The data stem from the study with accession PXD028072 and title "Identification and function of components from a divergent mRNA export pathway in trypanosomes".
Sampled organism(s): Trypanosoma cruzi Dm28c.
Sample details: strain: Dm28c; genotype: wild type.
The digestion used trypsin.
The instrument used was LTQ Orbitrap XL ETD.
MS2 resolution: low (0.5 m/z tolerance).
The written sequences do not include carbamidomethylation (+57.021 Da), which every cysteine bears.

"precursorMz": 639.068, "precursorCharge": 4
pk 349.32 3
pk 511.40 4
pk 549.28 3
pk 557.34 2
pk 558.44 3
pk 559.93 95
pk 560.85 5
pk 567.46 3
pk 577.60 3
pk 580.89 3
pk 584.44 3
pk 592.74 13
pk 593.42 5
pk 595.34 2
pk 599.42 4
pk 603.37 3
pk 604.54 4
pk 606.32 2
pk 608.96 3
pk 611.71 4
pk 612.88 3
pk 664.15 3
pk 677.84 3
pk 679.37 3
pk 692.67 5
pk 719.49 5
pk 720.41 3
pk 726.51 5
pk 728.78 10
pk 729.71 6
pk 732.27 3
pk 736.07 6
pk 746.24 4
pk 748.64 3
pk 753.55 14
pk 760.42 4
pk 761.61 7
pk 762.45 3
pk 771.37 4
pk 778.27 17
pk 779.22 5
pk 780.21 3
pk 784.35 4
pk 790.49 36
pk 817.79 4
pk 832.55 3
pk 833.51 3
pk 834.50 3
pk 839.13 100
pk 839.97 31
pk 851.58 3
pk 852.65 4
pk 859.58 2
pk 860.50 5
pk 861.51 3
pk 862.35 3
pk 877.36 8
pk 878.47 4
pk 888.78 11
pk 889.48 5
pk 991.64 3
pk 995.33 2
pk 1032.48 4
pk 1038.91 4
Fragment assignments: 839.13 y_16^2+ or b_18^2+ | 559.93 y_16^3+ | 790.49 y_15^2+ | 778.27 b_8 | 753.55 y_14-NH3^2+ or b_16^2+ | 592.74 y_17^3+ | 888.78 y_17^2+ | 779.22 b_8 iso1 | 679.37 b_7
Putative peptide: NAYESGGVVPGAGAFEVALHDHLSR
Certainty: 90%
Modified residues: none
Explained intensity: 56%
Backbone bonds with an ion: 4 of 24
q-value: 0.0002